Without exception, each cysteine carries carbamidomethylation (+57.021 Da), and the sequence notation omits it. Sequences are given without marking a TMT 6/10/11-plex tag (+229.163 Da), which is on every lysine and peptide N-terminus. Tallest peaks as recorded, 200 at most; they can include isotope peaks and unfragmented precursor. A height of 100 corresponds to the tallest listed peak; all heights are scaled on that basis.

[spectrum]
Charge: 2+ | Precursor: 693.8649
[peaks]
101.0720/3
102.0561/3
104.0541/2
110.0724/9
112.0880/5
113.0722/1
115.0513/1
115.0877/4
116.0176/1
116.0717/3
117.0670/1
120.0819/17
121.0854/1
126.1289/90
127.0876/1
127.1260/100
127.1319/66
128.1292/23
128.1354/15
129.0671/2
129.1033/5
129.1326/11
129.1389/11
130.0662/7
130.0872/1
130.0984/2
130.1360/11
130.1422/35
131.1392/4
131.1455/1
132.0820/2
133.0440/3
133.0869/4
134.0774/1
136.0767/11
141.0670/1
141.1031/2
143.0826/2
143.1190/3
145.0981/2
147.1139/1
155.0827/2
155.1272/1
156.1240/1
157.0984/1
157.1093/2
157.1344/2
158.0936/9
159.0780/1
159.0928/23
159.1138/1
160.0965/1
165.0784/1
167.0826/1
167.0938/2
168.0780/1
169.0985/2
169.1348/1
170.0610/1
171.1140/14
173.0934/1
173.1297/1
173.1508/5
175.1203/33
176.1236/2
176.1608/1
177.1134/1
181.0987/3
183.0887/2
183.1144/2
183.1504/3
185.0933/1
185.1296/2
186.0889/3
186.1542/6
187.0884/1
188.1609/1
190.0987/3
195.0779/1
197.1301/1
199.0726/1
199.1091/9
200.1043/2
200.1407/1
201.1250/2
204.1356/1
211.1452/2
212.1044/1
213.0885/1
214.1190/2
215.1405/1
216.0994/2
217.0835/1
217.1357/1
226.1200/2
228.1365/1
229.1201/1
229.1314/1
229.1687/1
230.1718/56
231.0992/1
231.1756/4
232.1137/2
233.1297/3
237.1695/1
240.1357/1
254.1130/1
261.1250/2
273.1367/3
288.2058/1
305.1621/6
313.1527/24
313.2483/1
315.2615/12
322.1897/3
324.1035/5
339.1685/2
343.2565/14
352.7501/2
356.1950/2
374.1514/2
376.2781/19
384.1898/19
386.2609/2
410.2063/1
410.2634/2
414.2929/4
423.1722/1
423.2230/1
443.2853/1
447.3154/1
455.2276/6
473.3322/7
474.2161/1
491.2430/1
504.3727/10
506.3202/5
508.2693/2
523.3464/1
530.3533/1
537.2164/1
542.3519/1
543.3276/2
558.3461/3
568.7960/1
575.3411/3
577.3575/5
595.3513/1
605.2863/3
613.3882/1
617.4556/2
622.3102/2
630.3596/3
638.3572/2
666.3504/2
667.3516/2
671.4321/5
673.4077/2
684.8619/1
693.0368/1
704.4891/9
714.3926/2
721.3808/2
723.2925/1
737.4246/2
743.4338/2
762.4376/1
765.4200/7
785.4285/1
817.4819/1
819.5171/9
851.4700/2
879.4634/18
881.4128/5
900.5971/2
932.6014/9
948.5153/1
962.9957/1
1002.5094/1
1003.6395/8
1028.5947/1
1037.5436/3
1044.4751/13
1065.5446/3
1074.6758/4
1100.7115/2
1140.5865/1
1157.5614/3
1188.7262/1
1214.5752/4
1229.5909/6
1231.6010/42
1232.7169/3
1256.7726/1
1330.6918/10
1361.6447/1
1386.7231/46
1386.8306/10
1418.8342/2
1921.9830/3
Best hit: IYCVNWFR (0.99)
Modified residues: only the fixed ones
Error: +2.5 ppm
From protein: Phosphoenolpyruvate carboxykinase [GTP] (pepck, Q0K5F4)
Protein positions: 507-514
Order not fixed by the main ion series: none
Matched peaks: 175.12 [y1 +R], 322.19 [y2 +F], 508.27 [y3 +W], 622.31 [y4 +N], 721.38 [y5 +V], 881.41 [y6 +C], 1044.48 [y7 +Y], 343.26 [b1 +I], 506.32 [b2 +Y], 666.35 [b3 +C], 765.42 [b4 +V], 879.46 [b5 +N], 1065.54 [b6 +W], 157.11 [y1-H2O], 158.09 [y1-NH3], 305.16 [y2-NH3], 491.24 [y3-NH3], 605.29 [y4-NH3], 315.26 [a1], 638.36 [a3], 737.42 [a4], 851.47 [a5], 1037.54 [a6], 684.86 [prec-H2O^2+], 1386.72 [prec], 374.15 [internal CVN], 423.17 [internal YCV], 537.22 [internal YCVN], 112.09 [imm. R-NH3], 120.08 [imm. F], 133.04 [imm. C(cam)], 136.08 [imm. Y], 159.09 [imm. W], 230.17 [whole tag], 126.13 [reporter], 127.13 [reporter], 127.13 [reporter], 128.13 [reporter], 128.14 [reporter], 129.13 [reporter], 129.14 [reporter], 130.14 [reporter], 130.14 [reporter], 131.14 [reporter], 131.15 [reporter], 121.09 [imm. F isotope], 160.10 [imm. W isotope], 176.12 [y1 isotope], 231.18 [whole tag isotope], 667.35 [b3 isotope]

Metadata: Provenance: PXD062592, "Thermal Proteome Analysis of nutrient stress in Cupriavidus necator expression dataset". Organism(s): Cupriavidus necator H16. Experimental condition: strain: H16; material: cells. The peptides result from digestion with trypsin. Mass spectrometer used: Q Exactive. Peaks come from MaxQuant's processed lists, in which most multiply charged fragments are given as 1+.